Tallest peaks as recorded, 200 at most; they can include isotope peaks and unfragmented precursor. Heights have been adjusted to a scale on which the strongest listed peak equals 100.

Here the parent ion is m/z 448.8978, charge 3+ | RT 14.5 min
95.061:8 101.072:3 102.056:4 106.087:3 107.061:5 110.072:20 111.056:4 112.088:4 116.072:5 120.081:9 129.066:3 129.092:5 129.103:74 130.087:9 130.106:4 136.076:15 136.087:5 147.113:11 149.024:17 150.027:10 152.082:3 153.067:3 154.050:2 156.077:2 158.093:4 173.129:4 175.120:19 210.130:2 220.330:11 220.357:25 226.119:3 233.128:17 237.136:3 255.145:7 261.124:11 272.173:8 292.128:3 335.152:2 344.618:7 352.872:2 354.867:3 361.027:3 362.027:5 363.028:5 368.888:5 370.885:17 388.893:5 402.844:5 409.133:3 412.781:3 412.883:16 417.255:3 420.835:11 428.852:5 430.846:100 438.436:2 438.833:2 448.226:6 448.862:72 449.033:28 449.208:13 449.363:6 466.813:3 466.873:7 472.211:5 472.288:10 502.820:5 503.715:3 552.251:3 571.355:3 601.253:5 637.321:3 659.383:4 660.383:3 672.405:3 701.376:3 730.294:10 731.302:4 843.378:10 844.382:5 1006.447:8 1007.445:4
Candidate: LKPYIEEHC[+57.0215]R (high, 99%)
Chemical formula: C59H93N17O17S
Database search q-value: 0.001
Protein: Eukaryotic translation initiation factor 3 subunit E (PF3D7_0528200, Q8I3I5)
Taxon: Plasmodium falciparum
Fragment ions: y(1) +R 175.120 | y(2) +C[+57.0215] 335.152 | y(3) +H 472.211 | y(4) +E 601.253 | y(5) +E 730.294 | y(6) +I 843.378 | y(7) +Y 1006.447 | y(8) 2+ +P 552.251 | y(1)-NH3 158.093 | y(4)-H2O 2+ 292.128 | immonium E 102.056 | immonium H 110.072 | immonium R-NH3 112.088 | immonium Y 136.076 | y(5) M+1 731.302 | y(6) M+1 844.382 | y(7) M+1 1007.445

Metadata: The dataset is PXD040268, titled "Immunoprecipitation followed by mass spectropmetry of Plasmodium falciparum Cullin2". Sampled organism(s): Plasmodium falciparum 3D7. The sample: material: asexual blood-stage parasites (saponin-isolated); genotype: PfCullin-2-cDDHA knock-in (HA-tagged); treatment: bait PfCullin-2-HA; extract: anti-HA immunoprecipitate. For digestion, trypsin was used. Acquisition details: instrument Q Exactive HF, fragmentation HCD.